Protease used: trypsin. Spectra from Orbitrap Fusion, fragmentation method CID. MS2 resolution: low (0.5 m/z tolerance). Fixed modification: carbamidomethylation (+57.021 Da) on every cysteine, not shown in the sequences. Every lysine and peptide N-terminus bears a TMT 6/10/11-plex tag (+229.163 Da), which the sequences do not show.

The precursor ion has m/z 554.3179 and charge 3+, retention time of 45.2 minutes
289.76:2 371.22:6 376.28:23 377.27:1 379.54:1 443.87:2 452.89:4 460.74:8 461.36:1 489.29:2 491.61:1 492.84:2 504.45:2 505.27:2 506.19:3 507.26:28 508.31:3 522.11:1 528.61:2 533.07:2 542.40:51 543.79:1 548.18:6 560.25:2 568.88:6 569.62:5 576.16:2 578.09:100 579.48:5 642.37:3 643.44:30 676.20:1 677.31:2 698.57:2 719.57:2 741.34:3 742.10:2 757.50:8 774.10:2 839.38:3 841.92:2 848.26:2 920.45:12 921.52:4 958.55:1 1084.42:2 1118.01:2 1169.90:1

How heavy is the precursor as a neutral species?
Subtract 1.00728 from the m/z and multiply the result by 3: 1659.932 Da.

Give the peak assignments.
[(376.28, "y1 +K"), (507.26, "y2 +M"), (741.34, "y4 +YA"), (371.22, "y4(2+)"), (452.89, "y5(2+) +Y"), (757.50, "b5"), (920.45, "b6 +Y"), (460.74, "b6(2+)"), (542.40, "b7(2+) +Y"), (578.09, "b8(2+) +A"), (643.44, "b9(2+) +M"), (489.29, "y2-H2O"), (568.88, "b8-H2O(2+)"), (377.27, "y1+i"), (508.31, "y2+i"), (921.52, "b6+i")]

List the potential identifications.
LAETLYYAMK - confident, 99%

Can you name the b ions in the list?
b5, b6, b7, b8 and b9.

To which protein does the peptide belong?
Annexin A5 (ANXA5, P08758), residues 251 to 260.

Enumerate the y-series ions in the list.
y1, y2, y4 and y5.

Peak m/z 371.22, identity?
Peak m/z 371.22 -> y4(2+): the last 4 residues (YAMK), charge 2+.